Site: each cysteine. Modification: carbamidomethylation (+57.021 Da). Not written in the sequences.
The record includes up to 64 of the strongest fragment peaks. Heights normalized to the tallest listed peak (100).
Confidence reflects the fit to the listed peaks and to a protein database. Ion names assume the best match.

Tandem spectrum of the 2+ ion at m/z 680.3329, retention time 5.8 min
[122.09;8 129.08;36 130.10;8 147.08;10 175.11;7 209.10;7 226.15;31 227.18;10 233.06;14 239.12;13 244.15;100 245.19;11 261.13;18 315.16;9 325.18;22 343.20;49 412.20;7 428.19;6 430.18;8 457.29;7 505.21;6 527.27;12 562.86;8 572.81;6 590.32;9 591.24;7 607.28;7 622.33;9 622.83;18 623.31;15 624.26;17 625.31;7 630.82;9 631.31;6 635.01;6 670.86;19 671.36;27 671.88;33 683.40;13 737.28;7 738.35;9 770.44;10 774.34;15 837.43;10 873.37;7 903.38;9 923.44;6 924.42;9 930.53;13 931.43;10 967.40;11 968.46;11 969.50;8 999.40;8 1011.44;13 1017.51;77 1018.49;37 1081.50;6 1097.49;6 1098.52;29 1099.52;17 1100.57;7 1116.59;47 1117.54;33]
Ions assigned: y1 +K (147.08), y4 +NVP (457.29), y6 +PE (683.40), y7 +S (770.44), y8 +C (930.53), y9 +S (1017.51), y10 +V (1116.59), y11++ +K (622.83), b4 (430.18), b5 +C (590.32), b7 +SP (774.34), b8 +E (903.38), b11++ +NVP (607.28), y1-H2O (129.08), b3-H2O (325.18), b4-H2O (412.20), a3 (315.16), b2-H2O or y2-H2O (226.15), y2 or b2 (244.15), b3 or y3 (343.20), b10-H2O or y10-H2O (1098.52), parent-H2O++ (671.36), y8 isotope (931.43), y9 isotope (1018.49), y10 isotope (1117.54)
Peptide call: DKVSCSPENVPK - 0.99
Mods: only the fixed ones; Elemental formula: C56H94N16O21S; Calculated monoisotopic mass: 1358.6500 Da; Precursor mass error: +0.9 ppm; Taxon: Nitrosopumilus maritimus; Stretches of unproven order: N9-P11

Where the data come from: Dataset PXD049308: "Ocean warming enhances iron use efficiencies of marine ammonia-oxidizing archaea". This sample is of Nitrosopumilus maritimus SCM1 origin. Digestion protease: trypsin. Instrument for these spectra: Orbitrap Fusion. Low-resolution MS/MS; allow 0.5 m/z on fragment masses.